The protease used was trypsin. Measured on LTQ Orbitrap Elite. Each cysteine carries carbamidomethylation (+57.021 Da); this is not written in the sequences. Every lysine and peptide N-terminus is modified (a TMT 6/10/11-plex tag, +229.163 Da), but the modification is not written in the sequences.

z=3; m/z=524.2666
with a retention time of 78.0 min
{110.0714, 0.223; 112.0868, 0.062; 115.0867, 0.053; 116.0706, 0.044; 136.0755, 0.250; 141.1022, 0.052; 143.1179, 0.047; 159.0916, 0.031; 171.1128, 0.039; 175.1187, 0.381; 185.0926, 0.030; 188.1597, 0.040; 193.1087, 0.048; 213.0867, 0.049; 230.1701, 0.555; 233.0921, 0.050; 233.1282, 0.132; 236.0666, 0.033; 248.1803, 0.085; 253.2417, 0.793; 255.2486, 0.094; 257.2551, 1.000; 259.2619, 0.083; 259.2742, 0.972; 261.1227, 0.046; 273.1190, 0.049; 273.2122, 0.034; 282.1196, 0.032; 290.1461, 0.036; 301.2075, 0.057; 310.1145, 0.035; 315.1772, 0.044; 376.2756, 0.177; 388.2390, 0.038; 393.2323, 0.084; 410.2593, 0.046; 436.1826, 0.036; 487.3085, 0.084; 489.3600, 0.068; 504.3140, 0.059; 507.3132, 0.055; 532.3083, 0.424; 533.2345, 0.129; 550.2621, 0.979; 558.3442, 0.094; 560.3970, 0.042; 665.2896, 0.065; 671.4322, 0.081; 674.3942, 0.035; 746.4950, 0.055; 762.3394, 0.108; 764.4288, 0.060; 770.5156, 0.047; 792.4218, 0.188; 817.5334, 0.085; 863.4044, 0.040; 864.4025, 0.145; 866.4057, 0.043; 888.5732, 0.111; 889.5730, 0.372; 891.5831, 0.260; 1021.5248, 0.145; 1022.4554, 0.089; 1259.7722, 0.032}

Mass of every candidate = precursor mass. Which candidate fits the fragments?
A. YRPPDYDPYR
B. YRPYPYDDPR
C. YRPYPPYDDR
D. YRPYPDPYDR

D
Counting the matched b and y ions gives 5 for A, 5 for B, 6 for C and 8 for D.

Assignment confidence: very strong, 99%
Peak identities:
mz,ion
175.12,y1
290.15,y2
550.26,y4
665.29,y5
762.34,y6
1022.46,y8
393.23,b1
1021.52,b6
273.12,y2-NH3
436.18,y3-NH3
533.23,y4-NH3
532.31,b2-NH3
792.42,b4-NH3
112.09,imm(R-NH3)
136.08,imm(Y)
230.17,cleaved tag